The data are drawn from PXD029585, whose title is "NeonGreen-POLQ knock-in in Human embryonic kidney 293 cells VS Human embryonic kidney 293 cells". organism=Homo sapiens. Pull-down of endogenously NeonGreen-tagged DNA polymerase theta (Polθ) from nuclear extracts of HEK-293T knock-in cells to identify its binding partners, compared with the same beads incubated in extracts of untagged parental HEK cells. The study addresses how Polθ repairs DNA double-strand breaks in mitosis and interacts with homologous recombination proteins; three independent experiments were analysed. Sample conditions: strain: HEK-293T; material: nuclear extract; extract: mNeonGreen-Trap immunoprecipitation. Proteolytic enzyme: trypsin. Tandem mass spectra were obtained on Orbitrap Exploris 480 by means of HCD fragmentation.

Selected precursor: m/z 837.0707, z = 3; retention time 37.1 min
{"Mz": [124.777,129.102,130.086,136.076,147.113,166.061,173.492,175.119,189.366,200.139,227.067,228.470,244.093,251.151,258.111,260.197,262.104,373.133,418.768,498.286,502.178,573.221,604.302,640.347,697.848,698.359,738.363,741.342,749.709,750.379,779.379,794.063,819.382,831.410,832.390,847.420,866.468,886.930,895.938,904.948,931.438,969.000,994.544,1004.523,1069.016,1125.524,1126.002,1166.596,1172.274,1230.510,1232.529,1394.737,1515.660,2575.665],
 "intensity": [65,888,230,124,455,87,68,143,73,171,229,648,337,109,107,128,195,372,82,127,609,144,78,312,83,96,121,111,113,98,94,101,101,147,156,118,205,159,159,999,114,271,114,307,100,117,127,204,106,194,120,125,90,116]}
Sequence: [+42.0106]-SDQEAKPSTEDLGDKKEGEYIK
Reliability: 99%
Modifications: acetylation on the N-terminus; Formula: C106H169N27O43; Cleavages seen: 12 of 21; Source protein: Small ubiquitin-related modifier 1 (SUMO1, P63165); Position in protein: 2-23; Organism: Homo sapiens; Neutral mass: 2508.190 Da; Order not shown by the fragments: S1-Q3, P7-E10, G13-D14, E17-Y20
Peaks accounted for: 147.113 is y1+; 260.197 is y2+; 738.363 is y6+; 866.468 is y7+; 994.544 is y8+; 1166.596 is y10+; 640.347 is y11++; 1394.737 is y12+; 697.848 is y12++; 904.948 is y16++; 969.000 is y17++; 1004.523 is y18++; 1069.016 is y19++; 373.133 is b3+; 502.178 is b4+; 573.221 is b5+; 1230.510 is b11+; 1515.660 is b14+; 1125.524 is b20++; 129.102 is y1-H2O+; 130.086 is y1-NH3+; 847.420 is y15-H2O++; 895.938 is y16-H2O++; 227.067 is b2-H2O+; 831.410 is p-NH3+++; 200.139 is int AK; 244.093 is int DQ; 258.111 is int QE; 136.076 is Y immonium